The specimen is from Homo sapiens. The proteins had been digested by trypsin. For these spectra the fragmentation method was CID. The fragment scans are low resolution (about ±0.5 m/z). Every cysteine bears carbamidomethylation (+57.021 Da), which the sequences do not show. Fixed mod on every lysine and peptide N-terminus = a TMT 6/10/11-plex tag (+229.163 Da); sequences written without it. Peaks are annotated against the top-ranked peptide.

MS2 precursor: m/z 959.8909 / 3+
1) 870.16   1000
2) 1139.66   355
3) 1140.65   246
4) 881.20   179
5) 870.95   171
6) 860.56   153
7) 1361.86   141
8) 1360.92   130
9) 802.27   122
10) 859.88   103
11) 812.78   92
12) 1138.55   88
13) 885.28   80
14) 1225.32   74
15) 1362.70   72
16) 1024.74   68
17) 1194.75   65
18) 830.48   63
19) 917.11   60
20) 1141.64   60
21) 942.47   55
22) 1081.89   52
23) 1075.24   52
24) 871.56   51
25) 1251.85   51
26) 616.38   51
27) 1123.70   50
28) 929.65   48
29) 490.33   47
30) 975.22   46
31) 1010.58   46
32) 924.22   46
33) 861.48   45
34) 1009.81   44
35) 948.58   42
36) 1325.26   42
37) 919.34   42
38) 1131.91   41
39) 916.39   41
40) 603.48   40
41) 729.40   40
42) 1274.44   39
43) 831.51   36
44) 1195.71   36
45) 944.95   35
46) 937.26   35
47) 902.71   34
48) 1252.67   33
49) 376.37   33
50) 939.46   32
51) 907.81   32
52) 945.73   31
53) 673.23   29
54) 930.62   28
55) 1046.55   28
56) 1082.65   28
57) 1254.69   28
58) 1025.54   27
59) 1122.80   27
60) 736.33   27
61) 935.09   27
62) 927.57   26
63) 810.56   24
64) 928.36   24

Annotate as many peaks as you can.
870.16  b_11^2
1139.66  y_8
1140.65  y_8 isotope
860.56  b_6
812.78  b_10^2
1138.55  b_16^2
1194.75  b_17^2
830.48  y_5
1075.24  y_14^2
1251.85  b_18^2
616.38  b_4
929.65  y_6
490.33  y_2
975.22  b_13^2
861.48  b_6 isotope
603.48  y_3
729.40  b_5
831.51  y_5 isotope
376.37  y_1
930.62  y_6 isotope
1046.55  b_7
1254.69  y_9

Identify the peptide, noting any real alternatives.
TVGEIMWGYKDPLVNLINK
ID confidence: 99%
Lower-ranked matches: none in contention